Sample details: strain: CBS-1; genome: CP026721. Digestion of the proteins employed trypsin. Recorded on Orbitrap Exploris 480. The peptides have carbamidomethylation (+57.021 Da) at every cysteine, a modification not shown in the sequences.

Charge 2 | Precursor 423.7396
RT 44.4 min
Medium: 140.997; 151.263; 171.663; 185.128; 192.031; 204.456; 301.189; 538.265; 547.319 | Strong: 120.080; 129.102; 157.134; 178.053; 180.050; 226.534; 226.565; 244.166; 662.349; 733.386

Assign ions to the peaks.
y2 244.166
y3 301.189
y5 547.319
y6 662.349
y7 733.386
b2 185.128
y1-18 129.102
a2 157.134
Imm-F 120.080

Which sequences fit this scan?
1) IADVFGPK (99%)

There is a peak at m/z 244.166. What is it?
m/z 244.166 is assigned as y2, that is, the last 2 residues (PK), charge 1+.

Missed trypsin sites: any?
No.